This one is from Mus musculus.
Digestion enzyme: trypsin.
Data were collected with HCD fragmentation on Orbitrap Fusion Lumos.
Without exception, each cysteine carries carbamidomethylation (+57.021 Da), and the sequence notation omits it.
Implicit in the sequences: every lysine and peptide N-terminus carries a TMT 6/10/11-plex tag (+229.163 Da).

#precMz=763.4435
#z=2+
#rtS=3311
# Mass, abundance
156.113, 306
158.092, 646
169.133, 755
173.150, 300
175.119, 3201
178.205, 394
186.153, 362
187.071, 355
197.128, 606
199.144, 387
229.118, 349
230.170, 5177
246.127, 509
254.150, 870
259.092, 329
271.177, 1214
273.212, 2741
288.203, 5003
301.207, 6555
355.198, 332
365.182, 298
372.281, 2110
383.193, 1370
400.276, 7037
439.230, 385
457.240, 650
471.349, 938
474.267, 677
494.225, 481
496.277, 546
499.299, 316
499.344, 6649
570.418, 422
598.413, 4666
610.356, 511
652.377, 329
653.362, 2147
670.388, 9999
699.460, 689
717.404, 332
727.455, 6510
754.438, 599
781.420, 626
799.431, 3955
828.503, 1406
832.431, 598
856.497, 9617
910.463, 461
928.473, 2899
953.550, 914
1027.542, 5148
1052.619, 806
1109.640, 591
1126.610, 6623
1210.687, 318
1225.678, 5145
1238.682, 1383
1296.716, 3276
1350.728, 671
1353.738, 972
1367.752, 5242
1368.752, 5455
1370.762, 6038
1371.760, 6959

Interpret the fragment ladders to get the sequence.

Precursor m/z 763.4435, charge 2+, neutral mass 1524.872 Da.

The y-ion series, read from the C-terminus, with a start of 19.018 (water plus a proton):
y1 175.119: +156.101 = R
y2 288.203: +113.084 = L/I
y(n) 474.267: +186.064 = maybe W, or A + D, or E + G; order not shown
y(n) 670.388: +196.121 = maybe P + V; order not shown
y(n) 799.431: +129.043 = E
y(n) 928.473: +129.042 = E
y(n) 1027.542: +99.069 = V
y(n) 1126.610: +99.068 = V
y(n) 1225.678: +99.068 = V
The gap from the last y ion to the whole peptide (MH+) is 300.20, which corresponds to A with the terminal +229.16

b series, read from the N-terminus, beginning at a proton (1.007):
b1 301.207: +300.200 = A with the terminal +229.16
b2 400.276: +99.069 = V
b3 499.344: +99.068 = V
b4 598.413: +99.069 = V
b5 727.455: +129.042 = E
b6 856.497: +129.042 = E
b7 953.550: +97.053 = P
b8 1052.619: +99.069 = V
b9 1109.640: +57.021 = G
b10 1238.682: +129.042 = E
Interval from the last b ion to the full peptide (MH+ less H2O): 269.19 = maybe L/I + R; order not shown

Answer: the peptide is AVVVEEPVGELR, with calculated mass 1524.871 Da. Note that the steps do not separate L from I.

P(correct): 99%
Explained peaks: 175.119 y(1)+ +R, 288.203 y(2)+ +L, 474.267 y(4)+ +GE, 670.388 y(6)+ +PV, 799.431 y(7)+ +E, 928.473 y(8)+ +E, 1027.542 y(9)+ +V, 1126.610 y(10)+ +V, 1225.678 y(11)+ +V, 301.207 b(1)+ +A, 400.276 b(2)+ +V, 499.344 b(3)+ +V, 598.413 b(4)+ +V, 727.455 b(5)+ +E, 856.497 b(6)+ +E, 953.550 b(7)+ +P, 1052.619 b(8)+ +V, 1109.640 b(9)+ +G, 1238.682 b(10)+ +E, 158.092 y(1)-NH3+, 271.177 y(2)-NH3+, 457.240 y(4)-NH3+, 652.377 y(6)-H2O+, 653.362 y(6)-NH3+, 781.420 y(7)-H2O+, 910.463 y(8)-H2O+, 273.212 a(1)+, 372.281 a(2)+, 471.349 a(3)+, 570.418 a(4)+, 699.460 a(5)+, 828.503 a(6)+, 1210.687 a(10)+, 754.438 parent-H2O++, 169.133 int(PV-CO), 187.071 int(GE), 197.128 int(PV), 199.144 int(VV), 229.118 int(VE), 254.150 int(PVG), 259.092 int(EE), 383.193 int(EPVG), 496.277 int(PVGEL), 230.170 intact tag